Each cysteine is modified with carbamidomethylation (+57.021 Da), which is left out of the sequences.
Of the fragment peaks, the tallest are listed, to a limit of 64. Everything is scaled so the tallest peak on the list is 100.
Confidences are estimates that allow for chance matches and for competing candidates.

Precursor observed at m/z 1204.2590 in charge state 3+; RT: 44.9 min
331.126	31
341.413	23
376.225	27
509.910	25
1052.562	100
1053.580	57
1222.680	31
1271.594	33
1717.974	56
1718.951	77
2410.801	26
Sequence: NDTPCGSTVGSMVAANLSMPGIDIGIPQLAMHSIR - toss-up, 60%
Measured neutral mass: 3609.755 Da
Fragment annotation: y9 at 1052.562, y16 at 1717.974, b3 at 331.126, y11 at 1222.680

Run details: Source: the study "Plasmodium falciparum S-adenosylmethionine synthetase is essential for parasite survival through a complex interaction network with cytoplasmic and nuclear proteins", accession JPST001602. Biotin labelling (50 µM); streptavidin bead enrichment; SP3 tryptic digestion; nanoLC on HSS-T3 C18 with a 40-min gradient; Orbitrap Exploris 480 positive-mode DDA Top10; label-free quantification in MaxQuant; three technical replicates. Conditions of this sample: organism: Plasmodium falciparum; strain: NF54; extract: streptavidin pull-down of biotinylated proteins; method: nanoLC-MS/MS Orbitrap Exploris 480 DDA positive mode. The protease used was trypsin. The fragments were produced by HCD.